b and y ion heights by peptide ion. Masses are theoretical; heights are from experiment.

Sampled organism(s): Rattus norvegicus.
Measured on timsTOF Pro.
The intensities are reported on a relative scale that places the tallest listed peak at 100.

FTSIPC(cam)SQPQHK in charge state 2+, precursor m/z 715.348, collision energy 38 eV
249.123	97	b2
284.172	43	y2
336.155	96	b3
509.283	72	y4
637.342	30	y5
724.374	25	y6
884.404	87	y7
981.457	100	y8

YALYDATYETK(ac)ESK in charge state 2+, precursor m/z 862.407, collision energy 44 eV
234.145	23	y2
235.108	50	b2
348.192	100	b3
363.187	21	y3
511.255	6	b4
533.293	21	y4
626.282	34	b5
634.341	26	y5
697.319	12	b6
763.383	45	y6
798.367	5	b7
926.447	59	y7
961.430	16	b8
1027.494	39	y8
1090.473	5	b9
1098.531	39	y9
1213.558	75	y10
1361.626	7	b11
1376.622	16	y11
1489.706	7	y12
1490.669	9	b12

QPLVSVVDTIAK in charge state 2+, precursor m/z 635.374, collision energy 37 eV
218.150	48	y2
331.234	58	y3
339.203	7	b3
432.282	34	y4
547.309	64	y5
624.372	57	b6
646.377	33	y6
745.445	17	y7
832.477	100	y8
838.467	32	b8
931.546	50	y9
1044.630	28	y10

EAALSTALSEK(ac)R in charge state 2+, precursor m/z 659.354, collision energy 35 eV
272.124	92	b3
345.224	44	y2
385.208	48	b4
472.240	52	b5
474.267	20	y3
561.299	100	y4
573.288	17	b6
644.325	18	b7
674.383	55	y5
745.420	62	y6
757.409	16	b8
844.441	21	b9
846.468	88	y7
933.500	94	y8
1046.584	72	y9
1117.621	16	y10

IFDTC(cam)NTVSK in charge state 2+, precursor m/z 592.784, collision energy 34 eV
261.160	71	b2
548.304	9	y5
708.334	100	y6
809.382	57	y7
924.409	71	y8
1071.478	37	y9

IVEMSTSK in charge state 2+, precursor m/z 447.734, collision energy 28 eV
213.160	6	b2
234.145	4	y2
335.193	2	y3
342.202	3	b3
422.225	16	y4
473.243	4	b4
553.265	20	y5
682.308	100	y6
781.376	38	y7